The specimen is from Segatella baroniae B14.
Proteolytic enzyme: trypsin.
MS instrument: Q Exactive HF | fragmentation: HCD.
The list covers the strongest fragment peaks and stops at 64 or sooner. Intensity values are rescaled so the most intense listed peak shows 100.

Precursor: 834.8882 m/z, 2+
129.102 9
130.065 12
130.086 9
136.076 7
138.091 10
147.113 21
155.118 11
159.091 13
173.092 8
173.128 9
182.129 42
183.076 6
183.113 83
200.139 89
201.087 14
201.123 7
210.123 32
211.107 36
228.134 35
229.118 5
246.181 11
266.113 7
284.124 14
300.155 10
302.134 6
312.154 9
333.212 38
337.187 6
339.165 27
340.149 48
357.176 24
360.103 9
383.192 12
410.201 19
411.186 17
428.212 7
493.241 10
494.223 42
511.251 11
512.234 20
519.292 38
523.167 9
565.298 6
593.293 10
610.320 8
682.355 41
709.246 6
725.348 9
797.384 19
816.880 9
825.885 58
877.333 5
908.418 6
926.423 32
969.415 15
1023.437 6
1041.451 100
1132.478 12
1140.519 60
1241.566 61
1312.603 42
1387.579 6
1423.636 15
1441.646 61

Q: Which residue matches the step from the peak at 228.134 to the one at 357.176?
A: Spacing 129.042 -> glutamate (E), residue mass 129.043.

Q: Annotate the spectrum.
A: y1-H2O = 129.102, y1-NH3 = 130.086, imm. Y = 136.076, y1 = 147.113, imm. W = 159.091, int. AT = 173.092, int. TV-CO = 173.128, int. EA-H2O = 183.076, int. TV-H2O = 183.113, a2 = 200.139, int. EA = 201.087, int. TV = 201.123, b2-H2O = 210.123, b2-NH3 = 211.107, b2 = 228.134, int. VE = 229.118, y2 = 246.181, int. EAT-H2O = 284.124, int. VEA = 300.155, int. EAT = 302.134, y3 = 333.212, b3-H2O = 339.165, b3-NH3 = 340.149, b3 = 357.176, int. DED = 360.103, b4-H2O = 410.201, b4-NH3 = 411.186, b4 = 428.212, b5-H2O = 511.251, b5-NH3 = 512.234, y4 = 519.292, int. DEDY = 523.167, b6-H2O = 610.320, y5 = 682.355, b7-H2O = 725.348, y6 = 797.384, parent-H2O^2+ = 825.885, y7-H2O = 908.418, y7 = 926.423, b9-H2O = 969.415, y8-H2O = 1023.437, y8 = 1041.451, b10-H2O = 1132.478, y9 = 1140.519, y10 = 1241.566, y11 = 1312.603, y12-H2O = 1423.636, y12 = 1441.646

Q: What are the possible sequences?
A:
  QVEATVDEDYWSVK, very strong, 99%

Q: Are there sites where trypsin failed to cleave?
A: There are none.

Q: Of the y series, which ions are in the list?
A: y1, y2, y3, y4, y5, y6, y7, y8, y9, y10, y11 and y12.

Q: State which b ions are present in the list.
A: b2, b3 and b4.